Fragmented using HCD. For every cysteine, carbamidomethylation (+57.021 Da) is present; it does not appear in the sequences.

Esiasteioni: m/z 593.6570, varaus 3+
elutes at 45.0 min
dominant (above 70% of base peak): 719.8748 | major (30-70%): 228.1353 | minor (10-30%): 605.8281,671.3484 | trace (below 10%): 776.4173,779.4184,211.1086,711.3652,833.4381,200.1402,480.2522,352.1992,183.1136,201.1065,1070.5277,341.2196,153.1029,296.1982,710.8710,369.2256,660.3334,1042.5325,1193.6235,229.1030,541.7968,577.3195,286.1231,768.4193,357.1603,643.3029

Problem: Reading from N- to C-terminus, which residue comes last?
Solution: Arginine (R).

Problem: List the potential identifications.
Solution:
#1 INIPMGAFRPGAGQPPR (confidence 99%)

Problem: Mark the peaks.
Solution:
200.1402,a2+
201.1065,int(PM-CO)
211.1086,b2-NH3+
228.1353,b2+
229.1030,int(PM)
286.1231,int(PMG)
341.2196,b3+
352.1992,y3-NH3+
357.1603,int(PMGA)
369.2256,y3+
480.2522,y14+++
541.7968,y10++
577.3195,y11++
605.8281,y12++
660.3334,int(PMGAFR)
671.3484,y13++
711.3652,y14-NH3++
719.8748,y14++
776.4173,y15++
779.4184,y8+
833.4381,y16++
1193.6235,y12-NH3+